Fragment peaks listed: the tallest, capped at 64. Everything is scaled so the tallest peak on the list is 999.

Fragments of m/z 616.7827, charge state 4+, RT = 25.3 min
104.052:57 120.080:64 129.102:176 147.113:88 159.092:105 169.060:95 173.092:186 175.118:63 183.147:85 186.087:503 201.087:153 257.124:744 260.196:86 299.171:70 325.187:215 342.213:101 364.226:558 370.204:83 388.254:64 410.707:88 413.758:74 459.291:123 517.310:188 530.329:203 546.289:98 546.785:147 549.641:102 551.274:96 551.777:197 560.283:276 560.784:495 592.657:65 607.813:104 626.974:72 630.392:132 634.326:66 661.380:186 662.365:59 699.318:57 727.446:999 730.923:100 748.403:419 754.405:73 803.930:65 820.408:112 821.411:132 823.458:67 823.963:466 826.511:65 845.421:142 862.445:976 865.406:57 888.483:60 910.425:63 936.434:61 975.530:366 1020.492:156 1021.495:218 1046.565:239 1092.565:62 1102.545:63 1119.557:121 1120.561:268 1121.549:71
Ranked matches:
  RQSTMGFGAMAADNADYAAMKEK [60%]
  anything else [40%]
Neutral mass: 2463.102 Da
Fragment assignments: 104.052 M immonium | 120.080 F immonium | 129.102 y1-H2O | 147.113 y1 | 699.318 y13^2 | 865.406 b8 | 936.434 b9
Likely co-fragmented peptide: ANALNSMAAQIK, charge 2, m/z 616.33; its peaks: 186.087 b2 | 257.124 b3 | 260.196 y2 | 388.254 y3 | 459.291 y4 | 530.329 y5 | 748.403 y7 | 862.445 y8 | 975.530 y9 | 1046.565 y10

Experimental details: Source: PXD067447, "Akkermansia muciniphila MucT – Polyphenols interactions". This one is from Akkermansia muciniphila ATCC BAA-835. Conditions of this sample: strain: MucT (ATCC BAA-835); material: cells; medium: basal medium; treatment: vehicle control; time: 12 h. Proteins were subjected to digestion with trypsin. MS2 spectra: HCD, acquired on Orbitrap Exploris 480.